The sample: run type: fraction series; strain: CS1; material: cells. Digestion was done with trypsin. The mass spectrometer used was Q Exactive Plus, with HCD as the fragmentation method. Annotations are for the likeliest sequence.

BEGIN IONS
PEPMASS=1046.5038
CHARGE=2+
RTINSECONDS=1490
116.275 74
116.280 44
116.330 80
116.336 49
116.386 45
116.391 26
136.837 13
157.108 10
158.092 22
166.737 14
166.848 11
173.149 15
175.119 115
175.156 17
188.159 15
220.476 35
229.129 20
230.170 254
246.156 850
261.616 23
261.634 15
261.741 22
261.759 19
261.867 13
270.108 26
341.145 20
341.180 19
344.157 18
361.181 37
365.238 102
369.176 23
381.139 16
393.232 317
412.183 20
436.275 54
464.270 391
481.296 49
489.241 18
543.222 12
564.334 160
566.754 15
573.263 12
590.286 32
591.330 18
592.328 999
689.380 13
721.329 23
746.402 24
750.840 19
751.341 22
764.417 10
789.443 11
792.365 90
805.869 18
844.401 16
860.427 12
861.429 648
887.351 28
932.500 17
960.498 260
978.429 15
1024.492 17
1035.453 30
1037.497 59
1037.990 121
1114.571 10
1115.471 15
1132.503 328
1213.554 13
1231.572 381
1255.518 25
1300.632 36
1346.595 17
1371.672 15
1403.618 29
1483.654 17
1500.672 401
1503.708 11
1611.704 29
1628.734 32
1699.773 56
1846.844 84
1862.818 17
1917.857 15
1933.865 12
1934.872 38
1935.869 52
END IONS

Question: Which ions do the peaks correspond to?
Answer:
mz,ion
157.108,y1-H2O
158.092,y1-NH3
175.119,y1
229.129,y2-NH3
230.170,intact tag
246.156,y2
270.108,int. PGD
341.145,int. PGGE
344.157,y3-NH3
361.181,y3
365.238,a1
369.176,int. PGDV
393.232,b1
412.183,int. PGGEA
436.275,a2
464.270,b2
489.241,y4
543.222,int. PGGEAM
564.334,a3
566.754,y11^2
573.263,y5-NH3
590.286,y5
592.328,b3
689.380,b4
721.329,y6
746.402,b5
750.840,y15^2
751.341,y15^2 isotope
792.365,y7
805.869,y16-H2O^2
844.401,b6-NH3
861.429,b6
932.500,a7
960.498,b7
978.429,y9
1035.453,y10
1037.497,precursor-H2O^2
1037.990,precursor-NH3^2
1114.571,b9
1115.471,y11-NH3
1132.503,y11
1213.554,y12-H2O
1231.572,y12
1300.632,b11
1346.595,y13
1371.672,b12
1403.618,y14
1483.654,y15-NH3
1500.672,y15
1611.704,y16-NH3
1628.734,y16
1699.773,y17
1846.844,b16

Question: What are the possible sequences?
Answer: [TMT6plex]-YAQPGDVPGGEAMTQDAR, probability 99%

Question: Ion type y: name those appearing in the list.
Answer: y1, y2, y3, y4, y5, y6, y7, y9, y10, y11, y12, y13, y14, y15, y16 and y17.

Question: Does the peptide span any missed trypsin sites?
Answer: Missed sites: 0.